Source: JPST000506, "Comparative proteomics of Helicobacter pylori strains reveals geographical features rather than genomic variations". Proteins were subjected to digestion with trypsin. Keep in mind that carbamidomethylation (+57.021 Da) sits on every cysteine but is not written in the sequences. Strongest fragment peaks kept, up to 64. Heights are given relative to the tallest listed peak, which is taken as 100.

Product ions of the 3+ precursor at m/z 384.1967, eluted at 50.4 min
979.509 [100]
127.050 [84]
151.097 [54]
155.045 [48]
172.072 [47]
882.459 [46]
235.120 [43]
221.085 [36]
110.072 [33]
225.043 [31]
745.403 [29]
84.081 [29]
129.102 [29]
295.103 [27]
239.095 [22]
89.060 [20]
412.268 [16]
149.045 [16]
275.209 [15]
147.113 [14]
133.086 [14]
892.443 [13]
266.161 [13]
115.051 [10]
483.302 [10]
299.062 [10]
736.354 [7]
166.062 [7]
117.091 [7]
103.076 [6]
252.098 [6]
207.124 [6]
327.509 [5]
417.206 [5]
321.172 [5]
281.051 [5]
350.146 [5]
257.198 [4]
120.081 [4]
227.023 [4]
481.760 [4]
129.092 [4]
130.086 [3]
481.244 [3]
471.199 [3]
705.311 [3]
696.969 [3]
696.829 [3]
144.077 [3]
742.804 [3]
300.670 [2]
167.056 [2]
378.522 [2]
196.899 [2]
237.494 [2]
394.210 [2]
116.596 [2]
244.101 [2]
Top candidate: GNPHDFAHKK - 0.99
Theoretical neutral mass: 1149.5679 Da; Explained intensity: 55%; Cleavages seen: 7 of 9; Measured neutral mass: 1149.568 Da
Peak annotations:
979.509 [100] [y8]
127.050 [84] [none]
151.097 [54] [none]
155.045 [48] [b2-NH3]
172.072 [47] [b2]
882.459 [46] [y7]
235.120 [43] [internal PH]
221.085 [36] [none]
110.072 [33] [imm. H]
225.043 [31] [none]
745.403 [29] [y6]
84.081 [29] [imm. K-NH3]
129.102 [29] [y1-H2O]
295.103 [27] [none]
239.095 [22] [none]
89.060 [20] [none]
412.268 [16] [y3]
149.045 [16] [none]
275.209 [15] [y2]
147.113 [14] [y1]
133.086 [14] [none]
892.443 [13] [none]
266.161 [13] [internal HK]
115.051 [10] [none]
483.302 [10] [y4]
299.062 [10] [none]
736.354 [7] [none]
166.062 [7] [none]
117.091 [7] [none]
103.076 [6] [none]
252.098 [6] [b3-NH3]
207.124 [6] [internal PH-CO]
327.509 [5] [none]
417.206 [5] [none]
321.172 [5] [none]
281.051 [5] [none]
350.146 [5] [internal PHD]
257.198 [4] [y2-H2O]
120.081 [4] [imm. F]
227.023 [4] [none]
481.760 [4] [none]
129.092 [4] [none]
130.086 [3] [y1-NH3]
481.244 [3] [none]
471.199 [3] [internal HDFA]
705.311 [3] [internal PHDFAH]
696.969 [3] [none]
696.829 [3] [none]
144.077 [3] [a2]
742.804 [3] [none]
300.670 [2] [none]
167.056 [2] [none]
378.522 [2] [precursor-NH3³⁺]
196.899 [2] [none]
237.494 [2] [none]
394.210 [2] [none]
116.596 [2] [none]
244.101 [2] [none]